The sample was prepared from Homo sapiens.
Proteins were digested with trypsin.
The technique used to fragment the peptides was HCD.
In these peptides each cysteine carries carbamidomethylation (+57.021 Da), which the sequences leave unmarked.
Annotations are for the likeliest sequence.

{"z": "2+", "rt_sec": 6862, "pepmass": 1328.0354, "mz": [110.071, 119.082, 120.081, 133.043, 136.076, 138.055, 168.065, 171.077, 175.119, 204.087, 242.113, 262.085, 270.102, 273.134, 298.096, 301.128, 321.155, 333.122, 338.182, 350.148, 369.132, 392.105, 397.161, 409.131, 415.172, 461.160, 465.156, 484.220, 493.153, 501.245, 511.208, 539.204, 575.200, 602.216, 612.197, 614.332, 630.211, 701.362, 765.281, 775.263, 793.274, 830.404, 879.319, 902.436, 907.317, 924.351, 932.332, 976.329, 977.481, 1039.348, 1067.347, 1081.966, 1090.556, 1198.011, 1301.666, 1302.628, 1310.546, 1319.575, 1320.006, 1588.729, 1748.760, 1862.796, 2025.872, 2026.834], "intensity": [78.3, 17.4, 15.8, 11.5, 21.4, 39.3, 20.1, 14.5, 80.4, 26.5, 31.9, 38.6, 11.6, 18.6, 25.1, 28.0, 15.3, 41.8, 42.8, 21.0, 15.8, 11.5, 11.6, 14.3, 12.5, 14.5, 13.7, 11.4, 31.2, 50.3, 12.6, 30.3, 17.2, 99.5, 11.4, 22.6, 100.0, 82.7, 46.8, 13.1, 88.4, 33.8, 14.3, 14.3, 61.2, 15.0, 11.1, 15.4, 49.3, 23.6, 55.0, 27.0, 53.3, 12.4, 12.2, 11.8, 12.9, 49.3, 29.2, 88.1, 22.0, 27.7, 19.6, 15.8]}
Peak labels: 630.21 = b5, 602.22 = a5, 793.27 = b6, 1588.73 = y13, 701.36 = y5, 175.12 = y1, 110.07 = imm H, 907.32 = b7, 1067.35 = b8, 1090.56 = y8, 501.25 = y3, 977.48 = y7, 765.28 = a6, 338.18 = y2, 333.12 = b3, 262.09 = b2, 830.40 = y6, 493.15 = b4, 301.13 = HY internal, 1862.80 = y15, 1081.97 = y17 2+, 298.10 = CH internal, 1039.35 = a8, 614.33 = y4, 1748.76 = y14, 136.08 = imm Y, 2025.87 = y16, 273.13 = HY-CO internal, 575.20 = CHYN internal, 369.13 = ACH internal, 120.08 = imm F, 321.16 = y2-NH3, 461.16 = CHY internal, 879.32 = a7, 465.16 = a4, 775.26 = b6-H2O, 415.17 = HYN internal, 270.10 = CH-CO internal, 133.04 = imm C(cam), 392.11 = CAC internal, 484.22 = y3-NH3, 612.20 = b5-H2O
Interpretation: TCACHYNCPGDNDIFESLYYR (99%)
Mods: only the fixed ones; Chemical formula: C113H159N31O38S3; Monoisotopic mass: 2654.0624 Da; Error: -2.3 ppm; Measured neutral mass: 2654.056 Da